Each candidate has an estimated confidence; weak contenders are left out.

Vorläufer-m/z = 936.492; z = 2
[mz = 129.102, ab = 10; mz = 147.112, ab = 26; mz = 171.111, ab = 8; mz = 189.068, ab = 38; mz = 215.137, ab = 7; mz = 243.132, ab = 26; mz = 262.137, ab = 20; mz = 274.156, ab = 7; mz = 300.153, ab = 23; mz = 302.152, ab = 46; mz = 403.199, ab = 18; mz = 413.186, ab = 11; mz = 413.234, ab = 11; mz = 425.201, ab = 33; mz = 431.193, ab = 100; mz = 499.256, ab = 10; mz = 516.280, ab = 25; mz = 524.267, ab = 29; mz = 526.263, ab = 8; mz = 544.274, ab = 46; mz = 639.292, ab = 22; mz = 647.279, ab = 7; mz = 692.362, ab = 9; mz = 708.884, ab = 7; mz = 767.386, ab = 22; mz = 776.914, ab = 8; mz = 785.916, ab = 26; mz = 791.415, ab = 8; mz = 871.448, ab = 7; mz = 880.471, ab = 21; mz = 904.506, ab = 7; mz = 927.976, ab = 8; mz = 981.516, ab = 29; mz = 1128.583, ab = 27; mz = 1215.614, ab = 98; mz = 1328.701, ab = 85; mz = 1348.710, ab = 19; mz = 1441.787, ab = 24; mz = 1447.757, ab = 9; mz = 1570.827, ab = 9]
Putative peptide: MGIEILSFTIKDVYDK (high, 99%)
Modified residues: none | Theoretical neutral mass: 1870.9750 Da | Explained intensity: 93% | From protein: Flotillin-2 (FLOT2, Q14254) | Residues: 145-160 | Protein's organism: Homo sapiens | Order taken from the database: M1-G2
What each peak is: 129.102: y1-18, 147.112: y1, 171.111: int(GI), 189.068: b2, 215.137: int(TI), 243.132: int(IE), 262.137: y2, 274.156: a3, 300.153: int(GIE), 302.152: b3, 403.199: a4, 413.186: b4-18, 413.234: int(GIEI), 425.201: y3, 431.193: b4, 516.280: a5, 524.267: y4, 526.263: b5-18, 544.274: b5, 639.292: y5, 767.386: y6, 776.914: y13-18^2, 785.916: y13^2, 880.471: y7, 927.976: precursor-17^2, 981.516: y8, 1128.583: y9, 1215.614: y10, 1328.701: y11, 1348.710: b12, 1441.787: y12, 1570.827: y13

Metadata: Taxonomy: Homo sapiens. Cleavage enzyme: trypsin. Precursor fragmentation: HCD.